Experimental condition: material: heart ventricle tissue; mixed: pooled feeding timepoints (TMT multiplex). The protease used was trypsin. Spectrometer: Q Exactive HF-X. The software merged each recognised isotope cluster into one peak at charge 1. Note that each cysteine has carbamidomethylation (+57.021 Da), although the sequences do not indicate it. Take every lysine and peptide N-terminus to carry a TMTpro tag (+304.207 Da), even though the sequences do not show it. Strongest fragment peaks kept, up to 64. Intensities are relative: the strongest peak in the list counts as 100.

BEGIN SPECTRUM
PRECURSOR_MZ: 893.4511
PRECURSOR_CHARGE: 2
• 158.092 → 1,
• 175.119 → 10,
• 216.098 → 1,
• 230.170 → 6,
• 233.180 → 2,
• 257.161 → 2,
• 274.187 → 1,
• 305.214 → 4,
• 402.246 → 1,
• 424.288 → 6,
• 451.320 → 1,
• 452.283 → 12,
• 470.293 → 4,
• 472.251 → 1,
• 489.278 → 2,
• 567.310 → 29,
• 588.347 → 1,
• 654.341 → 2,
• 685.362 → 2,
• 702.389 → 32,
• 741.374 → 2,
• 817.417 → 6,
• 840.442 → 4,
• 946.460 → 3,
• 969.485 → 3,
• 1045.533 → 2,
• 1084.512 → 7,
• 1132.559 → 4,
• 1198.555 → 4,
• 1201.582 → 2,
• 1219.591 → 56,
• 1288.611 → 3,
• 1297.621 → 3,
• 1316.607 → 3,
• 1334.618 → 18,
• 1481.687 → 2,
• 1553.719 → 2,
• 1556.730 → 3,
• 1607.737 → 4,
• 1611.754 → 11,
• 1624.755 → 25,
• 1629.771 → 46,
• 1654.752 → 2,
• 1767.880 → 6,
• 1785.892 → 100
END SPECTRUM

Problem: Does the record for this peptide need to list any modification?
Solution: Yes (deamidation on N2).

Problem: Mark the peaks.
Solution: {"175.12": "y1", "274.19": "y2", "402.25": "y3", "489.28": "y4", "588.35": "y5", "702.39": "y6", "817.42": "y7", "946.46": "y8", "1045.53": "y9", "1132.56": "y10", "1219.59": "y11", "1334.62": "y12", "452.28": "b1", "567.31": "b2", "654.34": "b3", "741.37": "b4", "840.44": "b5", "969.49": "b6", "1084.51": "b7", "1198.56": "b8", "1297.62": "b9", "158.09": "y1-NH3", "257.16": "y2-NH3", "472.25": "y4-NH3", "685.36": "y6-NH3", "1201.58": "y11-H2O", "1316.61": "y12-H2O", "424.29": "a1", "1785.89": "precursor", "216.10": "internal SQ", "305.21": "whole tag"}

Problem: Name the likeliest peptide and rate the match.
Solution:
* FN[Deamidated]SSVEDNVSQVR | very strong, 99%

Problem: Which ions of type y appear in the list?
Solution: y1, y2, y3, y4, y5, y6, y7, y8, y9, y10, y11 and y12.